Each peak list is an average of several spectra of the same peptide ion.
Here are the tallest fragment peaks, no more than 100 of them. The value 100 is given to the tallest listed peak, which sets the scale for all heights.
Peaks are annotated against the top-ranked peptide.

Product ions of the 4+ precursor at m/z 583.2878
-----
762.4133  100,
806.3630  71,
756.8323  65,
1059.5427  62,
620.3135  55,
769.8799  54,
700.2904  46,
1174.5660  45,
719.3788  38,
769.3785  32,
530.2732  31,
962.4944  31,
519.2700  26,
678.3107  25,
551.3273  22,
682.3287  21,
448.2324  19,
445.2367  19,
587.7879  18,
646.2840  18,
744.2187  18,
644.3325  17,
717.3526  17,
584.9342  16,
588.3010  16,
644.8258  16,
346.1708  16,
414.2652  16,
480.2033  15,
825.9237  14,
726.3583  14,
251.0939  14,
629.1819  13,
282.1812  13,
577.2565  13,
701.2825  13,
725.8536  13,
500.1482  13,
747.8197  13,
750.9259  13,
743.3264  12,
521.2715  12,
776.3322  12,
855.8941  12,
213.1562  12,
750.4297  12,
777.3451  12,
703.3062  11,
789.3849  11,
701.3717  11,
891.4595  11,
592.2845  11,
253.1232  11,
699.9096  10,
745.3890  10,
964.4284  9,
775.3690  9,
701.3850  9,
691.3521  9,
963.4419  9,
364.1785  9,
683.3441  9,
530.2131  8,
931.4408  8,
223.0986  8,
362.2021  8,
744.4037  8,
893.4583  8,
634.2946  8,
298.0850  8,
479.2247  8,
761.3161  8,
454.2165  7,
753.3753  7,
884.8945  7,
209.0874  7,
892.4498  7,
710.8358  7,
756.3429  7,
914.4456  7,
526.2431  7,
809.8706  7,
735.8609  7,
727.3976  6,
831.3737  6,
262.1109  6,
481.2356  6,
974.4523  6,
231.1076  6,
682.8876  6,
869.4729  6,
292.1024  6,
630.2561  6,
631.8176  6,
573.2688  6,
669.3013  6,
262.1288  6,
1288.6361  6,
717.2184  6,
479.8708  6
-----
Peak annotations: 448.23 y4; 519.27 y5 +A; 620.31 y6 +T; 719.38 y7 +V; 699.91 y13++; 750.43 y14++ +T; 500.15 b4; 629.18 b5 +E; 744.22 b6 +D; 700.29 b12++; 756.83 b13++ +L; 806.36 b14++ +V; 855.89 b15++ +V; 701.37 y7-H2O; 747.82 b13-H2O++; 750.93 y14++ isotope
Proposed peptides: {"HC(cam)SDEDSTTRPLLVVTASVDK": "near certain"}
PTMs: carbamidomethylation on C2; Molecular formula: C96H160N28O37S; Calculated monoisotopic mass: 2329.1220 Da; Intensity explained: 27%; Bond coverage: 11 of 20

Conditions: This sample is of Zea mays origin. The spectra were recorded with CID fragmentation.